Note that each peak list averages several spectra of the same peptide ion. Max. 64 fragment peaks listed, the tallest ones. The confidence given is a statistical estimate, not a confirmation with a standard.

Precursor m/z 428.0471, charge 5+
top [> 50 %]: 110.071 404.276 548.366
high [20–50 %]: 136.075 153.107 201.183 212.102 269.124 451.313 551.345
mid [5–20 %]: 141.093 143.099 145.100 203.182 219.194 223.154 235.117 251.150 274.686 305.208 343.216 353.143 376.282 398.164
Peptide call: (+304.21)-VFPNGEVQYLHPK(+304.21) (90%)
Modified residues: an iTRAQ 8-plex tag on the N-terminus and an iTRAQ 8-plex tag on K13
Monoisotopic mass: 2135.1989 Da
Bonds covered: 5 of 12
Residues whose order the peaks leave open: P3-L10
Explained peaks:
- immonium H, 110.071
- immonium Y, 136.075
- internal PN, 212.102
- internal LH-28, 223.154
- internal HP, 235.117
- internal LH, 251.150
- internal PNG, 269.124
- y2^2, 274.686
- intact tag, 305.208
- y3^2, 343.216
- a1, 376.282
- internal PNGE, 398.164
- b1, 404.276
- y1, 451.313
- y2, 548.366
- b2, 551.345

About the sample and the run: The sample was prepared from Arabidopsis thaliana. The data were collected using HCD fragmentation.